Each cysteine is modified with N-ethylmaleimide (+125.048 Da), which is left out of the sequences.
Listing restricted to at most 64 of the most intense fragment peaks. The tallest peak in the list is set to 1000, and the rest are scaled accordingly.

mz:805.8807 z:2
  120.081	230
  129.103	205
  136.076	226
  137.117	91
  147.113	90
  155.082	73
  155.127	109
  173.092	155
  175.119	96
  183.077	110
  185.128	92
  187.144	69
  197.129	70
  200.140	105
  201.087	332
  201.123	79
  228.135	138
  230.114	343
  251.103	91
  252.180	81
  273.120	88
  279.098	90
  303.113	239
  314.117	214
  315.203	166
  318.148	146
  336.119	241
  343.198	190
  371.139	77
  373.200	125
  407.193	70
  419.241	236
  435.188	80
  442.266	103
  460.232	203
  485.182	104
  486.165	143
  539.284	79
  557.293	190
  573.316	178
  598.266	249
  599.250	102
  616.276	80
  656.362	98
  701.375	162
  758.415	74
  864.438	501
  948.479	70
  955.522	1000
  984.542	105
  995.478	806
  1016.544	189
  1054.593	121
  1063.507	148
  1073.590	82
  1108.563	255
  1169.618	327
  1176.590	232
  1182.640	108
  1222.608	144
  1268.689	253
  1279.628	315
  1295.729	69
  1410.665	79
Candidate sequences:
1) EAMGNIMYQLSSMK(+8.01), probability 0.99
Molecular formula: C61[13C]6H111N15[15N]2O22S3
Explained intensity: 47%
Bonds covered: 11 of 13
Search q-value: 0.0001
From protein: V-type proton ATPase catalytic subunit A isoform 2 (Vha68-2, Q27331)
Residues: 569-582
Protein's organism: Drosophila melanogaster
Peak assignments: 995.478 = y8+; 864.438 = y7+; 201.087 = b2+; 1279.628 = y11+; 1108.563 = y9+; 598.266 = b6-H2O+; 303.113 = internal MGN; 136.076 = imm(Y); 314.117 = b3-H2O+; 460.232 = y4+; 573.316 = y5+; 701.375 = y6+; 173.092 = a2+; 1222.608 = y10+; 486.165 = b5-NH3+; 228.135 = internal NI; 373.200 = y3+; 183.077 = b2-H2O+; 155.127 = y1+; 200.140 = internal NI-CO; 485.182 = b5-H2O+; 599.250 = b6-NH3+; 137.117 = y1-H2O+; 616.276 = b6+; 201.123 = internal LS; 1410.665 = y12+; 371.139 = b4-H2O+

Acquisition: Sample organism: Drosophila melanogaster. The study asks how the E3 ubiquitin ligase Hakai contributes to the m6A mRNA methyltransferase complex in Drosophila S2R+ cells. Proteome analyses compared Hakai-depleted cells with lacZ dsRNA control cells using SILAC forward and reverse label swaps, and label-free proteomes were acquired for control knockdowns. Experimental condition: strain: S2R+; material: cells; silac mix: Hakai knockdown (heavy) vs lacZ control knockdown (light), forward. Peptides were generated by digestion with trypsin. Run on Q Exactive Plus, fragmented with HCD.